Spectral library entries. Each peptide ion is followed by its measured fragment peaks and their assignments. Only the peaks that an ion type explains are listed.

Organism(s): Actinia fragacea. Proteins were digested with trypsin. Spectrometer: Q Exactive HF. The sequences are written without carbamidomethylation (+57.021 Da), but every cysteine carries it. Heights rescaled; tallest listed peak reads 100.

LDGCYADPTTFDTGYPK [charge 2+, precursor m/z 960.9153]
mz: 129.102, int: 10 (y1-H2O);
mz: 133.043, int: 9 (immonium C(cam));
mz: 136.075, int: 17 (immonium Y);
mz: 147.112, int: 11 (y1);
mz: 218.059, int: 22 (internal GC);
mz: 229.118, int: 14 (b2);
mz: 244.165, int: 40 (y2);
mz: 286.139, int: 10 (b3);
mz: 333.086, int: 23 (internal DGC);
mz: 350.134, int: 8 (internal YAD);
mz: 381.121, int: 8 (internal GCY);
mz: 464.249, int: 9 (y4);
mz: 496.148, int: 6 (internal DGCY);
mz: 562.251, int: 11 (internal PTTFD);
mz: 565.293, int: 26 (y5);
mz: 680.322, int: 14 (y6);
mz: 795.296, int: 10 (b7);
mz: 928.433, int: 9 (y8);
mz: 1108.525, int: 9 (y10-H2O);
mz: 1126.542, int: 100 (y10);
mz: 1241.568, int: 43 (y11);
mz: 1312.604, int: 38 (y12);
mz: 1475.652, int: 18 (y13)
Est. probability: 0.90